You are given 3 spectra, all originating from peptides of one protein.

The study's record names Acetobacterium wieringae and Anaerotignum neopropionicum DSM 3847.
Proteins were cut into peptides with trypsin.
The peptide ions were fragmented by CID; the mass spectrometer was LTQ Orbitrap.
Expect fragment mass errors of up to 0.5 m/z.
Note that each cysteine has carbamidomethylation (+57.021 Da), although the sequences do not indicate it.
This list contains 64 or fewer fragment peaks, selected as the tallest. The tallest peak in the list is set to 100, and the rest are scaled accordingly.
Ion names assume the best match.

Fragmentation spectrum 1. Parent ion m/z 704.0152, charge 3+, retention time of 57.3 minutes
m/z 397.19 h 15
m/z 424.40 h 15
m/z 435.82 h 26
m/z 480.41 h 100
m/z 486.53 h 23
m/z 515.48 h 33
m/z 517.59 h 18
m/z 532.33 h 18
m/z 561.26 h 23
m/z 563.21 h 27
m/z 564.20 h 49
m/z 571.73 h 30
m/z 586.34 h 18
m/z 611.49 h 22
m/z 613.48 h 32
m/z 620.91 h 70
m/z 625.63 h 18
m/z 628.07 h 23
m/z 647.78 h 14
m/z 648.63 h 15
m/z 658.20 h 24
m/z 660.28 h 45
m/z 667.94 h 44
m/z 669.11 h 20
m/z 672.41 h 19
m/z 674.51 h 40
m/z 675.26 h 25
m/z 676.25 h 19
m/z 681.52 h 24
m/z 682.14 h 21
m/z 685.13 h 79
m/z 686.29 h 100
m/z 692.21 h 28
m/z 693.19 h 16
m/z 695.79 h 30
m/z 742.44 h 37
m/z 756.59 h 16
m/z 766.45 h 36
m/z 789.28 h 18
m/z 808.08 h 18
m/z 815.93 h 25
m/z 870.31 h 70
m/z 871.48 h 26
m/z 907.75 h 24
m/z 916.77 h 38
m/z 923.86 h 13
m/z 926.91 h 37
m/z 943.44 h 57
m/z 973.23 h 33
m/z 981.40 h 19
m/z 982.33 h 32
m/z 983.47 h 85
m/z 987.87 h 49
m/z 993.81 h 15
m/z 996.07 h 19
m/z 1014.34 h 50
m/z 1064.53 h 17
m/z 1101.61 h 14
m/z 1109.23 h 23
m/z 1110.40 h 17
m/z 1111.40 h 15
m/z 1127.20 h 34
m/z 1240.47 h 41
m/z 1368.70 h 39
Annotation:
- 480.41: y4
- 742.44: y6 +YV
- 870.31: y7 +Q
- 435.82: y7++
- 983.47: y8 +I
- 648.63: y11++ +EAL
- 943.44: b9
- 1014.34: b10 +A
- 564.20: b11++ +L
- 1240.47: b12 +I
- 620.91: b12++
- 1368.70: b13 +Q
- 685.13: b13++
- 766.45: b14++ +Y
- 815.93: b15++ +V
- 916.77: b17++ +DS
- 982.33: b18++ +M
- 561.26: y5-H2O
- 871.48: y7 13C
Top candidate: QDTGIIDAEALIQYVDSMK (prob. 99%)

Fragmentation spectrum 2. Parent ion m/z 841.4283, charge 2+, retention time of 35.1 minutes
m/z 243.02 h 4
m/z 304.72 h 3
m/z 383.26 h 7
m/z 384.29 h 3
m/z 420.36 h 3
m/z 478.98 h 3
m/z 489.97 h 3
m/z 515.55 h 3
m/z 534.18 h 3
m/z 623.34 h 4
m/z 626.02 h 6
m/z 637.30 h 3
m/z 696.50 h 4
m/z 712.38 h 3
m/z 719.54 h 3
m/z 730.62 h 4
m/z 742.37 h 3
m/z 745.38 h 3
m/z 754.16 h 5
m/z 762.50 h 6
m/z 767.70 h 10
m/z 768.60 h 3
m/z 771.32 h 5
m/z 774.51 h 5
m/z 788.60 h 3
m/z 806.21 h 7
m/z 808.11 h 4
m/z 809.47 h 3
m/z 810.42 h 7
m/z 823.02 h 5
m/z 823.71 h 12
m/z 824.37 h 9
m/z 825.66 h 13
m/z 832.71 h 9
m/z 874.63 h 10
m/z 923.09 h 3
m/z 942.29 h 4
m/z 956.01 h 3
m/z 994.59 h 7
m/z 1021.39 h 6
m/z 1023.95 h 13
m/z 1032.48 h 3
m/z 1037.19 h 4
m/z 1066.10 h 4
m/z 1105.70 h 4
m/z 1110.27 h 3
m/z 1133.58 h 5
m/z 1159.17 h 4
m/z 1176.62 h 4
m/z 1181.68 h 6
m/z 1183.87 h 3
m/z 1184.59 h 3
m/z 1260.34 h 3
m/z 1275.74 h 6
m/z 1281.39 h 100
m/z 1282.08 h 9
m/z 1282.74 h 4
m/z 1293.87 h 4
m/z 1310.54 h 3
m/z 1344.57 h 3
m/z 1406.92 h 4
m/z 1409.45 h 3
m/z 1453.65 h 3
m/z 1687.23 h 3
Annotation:
- 874.63: y8
- 1184.59: y10 +YF
- 1281.39: y11 +P
- 762.50: y13++ +NQ
- 994.59: b9
- 1293.87: b12 +SIV
- 1406.92: b13 +L
- 383.26: b4-H2O
- 1176.62: b11-H2O
- 1275.74: b12-H2O
- 832.71: precursor-H2O++
Top candidate: GTNQPYFDASIVLEK (prob. 99%)

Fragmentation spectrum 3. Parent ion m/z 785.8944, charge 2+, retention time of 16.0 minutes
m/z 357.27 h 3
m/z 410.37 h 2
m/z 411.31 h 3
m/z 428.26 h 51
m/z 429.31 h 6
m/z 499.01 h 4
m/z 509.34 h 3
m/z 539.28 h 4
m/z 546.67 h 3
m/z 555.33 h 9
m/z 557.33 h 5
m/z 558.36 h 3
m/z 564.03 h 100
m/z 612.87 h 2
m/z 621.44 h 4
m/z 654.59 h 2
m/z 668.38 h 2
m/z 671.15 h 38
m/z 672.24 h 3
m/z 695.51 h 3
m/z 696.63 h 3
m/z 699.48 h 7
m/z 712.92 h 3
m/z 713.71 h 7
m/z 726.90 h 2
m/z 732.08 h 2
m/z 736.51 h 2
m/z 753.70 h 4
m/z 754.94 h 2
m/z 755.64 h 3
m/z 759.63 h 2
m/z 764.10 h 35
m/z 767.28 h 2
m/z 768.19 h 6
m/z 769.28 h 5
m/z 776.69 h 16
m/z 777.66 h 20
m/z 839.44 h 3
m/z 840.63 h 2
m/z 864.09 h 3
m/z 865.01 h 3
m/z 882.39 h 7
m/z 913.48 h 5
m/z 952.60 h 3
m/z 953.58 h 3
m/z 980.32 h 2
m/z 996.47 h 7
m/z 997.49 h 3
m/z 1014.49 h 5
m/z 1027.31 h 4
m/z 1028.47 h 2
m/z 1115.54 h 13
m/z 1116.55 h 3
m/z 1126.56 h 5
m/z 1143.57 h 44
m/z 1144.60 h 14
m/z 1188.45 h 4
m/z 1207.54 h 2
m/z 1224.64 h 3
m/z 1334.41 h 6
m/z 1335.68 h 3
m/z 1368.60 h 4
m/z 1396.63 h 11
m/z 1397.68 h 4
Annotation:
- 428.26: y4
- 557.33: y5 +E
- 564.03: y10++
- 671.15: y12++ +VD
- 1014.49: b9
- 1143.57: b10 +E
- 1396.63: b13 +PGV
- 411.31: y4-NH3
- 539.28: y5-H2O
- 882.39: y8-NH3
- 1224.64: y11-NH3
- 1115.54: a10
- 776.69: precursor-H2O++
- 777.66: precursor-NH3++
- 429.31: y4 13C
- 1144.60: b10 13C
- 1397.68: b13 13C
Top candidate: TEVDLNGEREPGVR (prob. 99%)

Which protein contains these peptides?
Trifunctional nucleotide phosphoesterase protein YfkN (yfkN, A0A136WB94, Anaerotignum neopropionicum).

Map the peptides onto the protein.
GTNQPYFDASIVLEK (143-157), TEVDLNGEREPGVR (326-339), QDTGIIDAEALIQYVDSMK (510-528).

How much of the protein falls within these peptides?
48 of 642 residues; coverage 7%.